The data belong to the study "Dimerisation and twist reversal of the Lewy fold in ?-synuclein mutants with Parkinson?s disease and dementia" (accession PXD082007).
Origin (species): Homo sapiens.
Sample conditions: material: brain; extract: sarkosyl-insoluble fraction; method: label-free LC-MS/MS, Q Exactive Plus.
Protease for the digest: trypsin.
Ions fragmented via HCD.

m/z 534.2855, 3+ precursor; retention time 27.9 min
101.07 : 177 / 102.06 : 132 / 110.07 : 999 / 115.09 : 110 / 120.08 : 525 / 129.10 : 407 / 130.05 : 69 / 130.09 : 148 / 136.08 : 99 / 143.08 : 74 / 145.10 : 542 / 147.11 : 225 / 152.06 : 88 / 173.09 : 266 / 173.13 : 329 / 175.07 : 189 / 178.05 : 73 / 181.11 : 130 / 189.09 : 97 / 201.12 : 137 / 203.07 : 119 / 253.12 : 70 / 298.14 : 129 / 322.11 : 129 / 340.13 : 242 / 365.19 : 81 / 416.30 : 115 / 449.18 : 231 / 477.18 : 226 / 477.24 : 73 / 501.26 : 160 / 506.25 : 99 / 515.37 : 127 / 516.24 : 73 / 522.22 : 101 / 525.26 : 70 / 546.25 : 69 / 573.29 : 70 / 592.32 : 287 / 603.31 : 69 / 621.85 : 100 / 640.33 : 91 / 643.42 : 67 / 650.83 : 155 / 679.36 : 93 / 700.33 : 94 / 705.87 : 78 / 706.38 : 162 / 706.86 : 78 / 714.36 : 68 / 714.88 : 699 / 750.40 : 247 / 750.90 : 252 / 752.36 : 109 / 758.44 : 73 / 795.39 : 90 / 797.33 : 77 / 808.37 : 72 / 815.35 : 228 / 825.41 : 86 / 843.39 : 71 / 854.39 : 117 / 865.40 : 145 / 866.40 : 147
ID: TAADRQAEDQVLRK
Assignment confidence: confident, 99%
Mods: none
Molecular formula: C65H113N23O24
Monoisotopic mass: 1599.8329 Da
Explained intensity: 36%
Protein: [F-actin]-monooxygenase MICAL1 (MICAL1, Q8TDZ2)
Position in protein: 1023-1036
Organism: Homo sapiens
Order taken from the database: R5-A7, L12-R13
Fragment annotation:
101.07 : 177 = Q immonium / 102.06 : 132 = E immonium / 110.07 : 999 = ? / 115.09 : 110 = ? / 120.08 : 525 = ? / 129.10 : 407 = y1-H2O+ / 130.05 : 69 = ? / 130.09 : 148 = y1-NH3+ / 136.08 : 99 = ? / 143.08 : 74 = ? / 145.10 : 542 = a2+ / 147.11 : 225 = y1+ / 152.06 : 88 = ? / 173.09 : 266 = b2+ / 173.13 : 329 = ? / 175.07 : 189 = ? / 178.05 : 73 = ? / 181.11 : 130 = ? / 189.09 : 97 = ? / 201.12 : 137 = ? / 203.07 : 119 = ? / 253.12 : 70 = ? / 298.14 : 129 = ? / 322.11 : 129 = ? / 340.13 : 242 = ? / 365.19 : 81 = ? / 416.30 : 115 = y3+ / 449.18 : 231 = ? / 477.18 : 226 = ? / 477.24 : 73 = ? / 501.26 : 160 = ? / 506.25 : 99 = ? / 515.37 : 127 = y4+ / 516.24 : 73 = ? / 522.22 : 101 = ? / 525.26 : 70 = ? / 546.25 : 69 = ? / 573.29 : 70 = ? / 592.32 : 287 = ? / 603.31 : 69 = ? / 621.85 : 100 = y10++ / 640.33 : 91 = ? / 643.42 : 67 = y5+ / 650.83 : 155 = ? / 679.36 : 93 = y11++ / 700.33 : 94 = ? / 705.87 : 78 = y12-H2O++ / 706.38 : 162 = ? / 706.86 : 78 = ? / 714.36 : 68 = b7+ / 714.88 : 699 = y12++ / 750.40 : 247 = y13++ / 750.90 : 252 = y13++ M+1 / 752.36 : 109 = ? / 758.44 : 73 = y6+ / 795.39 : 90 = ? / 797.33 : 77 = ? / 808.37 : 72 = ? / 815.35 : 228 = ? / 825.41 : 86 = ? / 843.39 : 71 = b8+ / 854.39 : 117 = ? / 865.40 : 145 = ? / 866.40 : 147 = ?